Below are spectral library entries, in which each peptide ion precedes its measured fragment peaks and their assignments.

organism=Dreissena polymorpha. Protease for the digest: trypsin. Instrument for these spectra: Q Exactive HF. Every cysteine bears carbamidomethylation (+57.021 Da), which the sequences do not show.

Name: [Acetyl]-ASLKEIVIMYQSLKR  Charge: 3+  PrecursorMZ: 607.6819
129.102	63	?
130.086	5	?
136.065	5	?
136.076	81	Y immonium
145.097	5	?
157.132	4	?
173.092	21	a2
173.128	7	internal-SL-28
175.119	63	y1
183.150	4	?
185.166	7	internal-IV-28
201.088	6	b2
201.123	5	internal-SL
213.158	5	internal-IV
214.166	19	?
214.188	6	?
215.139	16	internal-EI-28
225.044	4	?
239.094	5	?
243.134	15	internal-EI
245.133	4	internal-IM
263.140	5	?
267.115	8	?
286.183	7	?
292.131	7	internal-YQ
296.160	7	b3-18
303.214	6	y2
307.686	6	y5-17^2
314.172	16	b3
342.199	6	?
371.230	8	internal-LKE
397.730	7	y6^2
416.299	5	y3
463.250	8	y7^2
470.299	25	internal-KEIV
484.310	5	internal-LKEI
503.331	64	y4
553.295	13	b5-18
571.308	49	b5
583.380	21	?
613.381	8	y5-18
614.366	18	y5-17
627.458	5	?
631.388	69	y5
670.408	15	?
684.393	51	b6
698.492	6	?
755.460	7	?
777.430	6	y6-17
783.460	41	b7
794.452	100	y6
799.543	23	?
896.545	13	b8
925.492	87	y7
928.580	19	?
1038.584	29	y8
1042.671	5	?
1137.645	13	y9
ID confidence: 99%

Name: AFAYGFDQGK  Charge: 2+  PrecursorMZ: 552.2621
84.082	4	K-17 immonium
86.097	5	?
101.071	1	Q immonium
120.081	88	F immonium
129.102	7	y1-18
136.076	25	Y immonium
147.113	2	y1
175.118	1	?
177.103	3	internal-GF-28
186.123	1	y2-18
191.118	100	a2
204.134	9	y2
205.098	4	internal-GF
207.113	16	internal-AY-28
213.009	6	?
219.113	67	b2
221.093	3	internal-YG
235.108	5	internal-AY
244.093	2	internal-DQ
263.104	1	internal-FD
290.150	14	b3
292.129	4	internal-AYG
296.173	1	?
301.116	1	internal-DQG
314.182	9	y3-18
315.166	17	y3-17
320.124	5	internal-GFD
332.193	14	y3
337.153	4	?
408.191	1	?
430.191	2	y4-17
447.220	13	y4
483.189	4	internal-YGFD
594.286	7	y5
611.247	1	?
651.310	35	y6
796.353	1	?
797.353	1	y7-17
814.373	23	y7
885.412	19	y8
ID confidence: 99%

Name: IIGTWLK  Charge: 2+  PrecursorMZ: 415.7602
69.071	4	?
70.066	2	?
72.081	7	?
84.081	4	K-17 immonium
86.097	100	L/I immonium
91.058	3	?
129.102	4	y1-18
130.087	4	y1-17
147.113	5	y1
159.092	14	W immonium
199.181	32	a2
214.298	2	?
214.320	1	?
227.176	3	b2
260.197	10	y2
272.176	1	?
327.145	15	internal-GTW-18
344.975	5	?
345.156	8	internal-GTW
430.243	2	?
440.230	1	?
446.275	5	y3
458.241	4	internal-IGTW
586.336	2	y5-18
604.346	14	y5
717.428	4	y6
ID confidence: 98%

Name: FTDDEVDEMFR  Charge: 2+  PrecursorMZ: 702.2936
102.055	5	E immonium
103.054	5	?
110.072	11	?
120.081	100	F immonium
127.086	4	?
129.102	29	?
130.065	9	?
136.076	21	?
158.093	4	y1-17
159.091	8	?
165.102	4	?
169.133	4	?
171.076	4	?
175.119	30	y1
176.107	46	?
186.091	5	?
197.128	4	?
199.071	4	internal-TD-18
199.107	6	?
199.180	7	?
217.081	5	internal-TD
217.134	11	?
221.128	38	a2
227.103	7	?
227.174	3	?
231.060	4	internal-DD
231.113	7	b2-18
245.076	7	internal-DE
245.128	4	?
249.124	10	b2
288.203	4	?
290.080	3	?
305.158	5	y2-17
322.187	4	y2
332.108	6	internal-TDD
342.203	6	?
346.140	6	b3-18
360.104	5	internal-DDE
405.159	4	?
453.228	9	y3
461.152	3	internal-TDDE
564.809	4	?
582.270	28	y4
629.330	3	?
677.859	21	?
678.358	22	?
697.297	29	y5
724.701	3	?
796.366	22	y6
815.941	6	?
841.429	5	?
893.447	9	?
907.404	4	y7-18
925.411	20	y7
942.465	4	?
964.481	8	?
972.502	3	?
973.002	6	?
1040.436	20	y8
1086.047	7	?
1155.461	35	y9
1178.578	4	?
1180.594	4	?
1256.511	15	y10
ID confidence: 99%

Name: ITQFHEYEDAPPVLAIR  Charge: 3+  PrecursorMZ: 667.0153
147.113	16	?
159.092	89	?
169.134	25	?
175.119	36	y1
183.113	37	?
187.087	13	?
187.144	78	a2
197.129	26	b2-18
199.071	14	?
201.123	80	?
211.107	27	?
215.139	51	b2
217.137	21	?
229.093	14	?
229.118	20	?
288.202	16	y2
294.181	13	internal-PPV
305.181	14	?
334.726	34	y6^2
340.148	14	?
359.028	43	?
359.238	12	y3
383.253	86	y7^2
409.169	22	?
418.265	21	?
427.181	17	?
462.265	13	?
472.326	38	y4
571.394	21	y5
577.321	14	?
591.305	20	?
627.328	12	b5
634.314	19	?
644.363	100	?
692.357	34	?
708.393	23	?
735.361	14	?
756.372	18	b6
760.438	18	?
765.500	80	y7
775.402	48	?
793.412	26	?
810.327	30	?
819.383	15	?
836.395	28	?
839.430	15	?
846.327	12	?
880.974	44	?
888.495	15	?
909.401	12	?
940.477	15	?
946.503	13	?
975.524	28	?
1050.417	15	?
1075.584	14	?
1086.565	14	?
1087.599	17	?
1088.594	28	?
1104.573	20	?
1105.554	14	?
1118.591	17	?
1163.501	32	b9
1234.543	24	b10
1253.633	12	?
ID confidence: 99%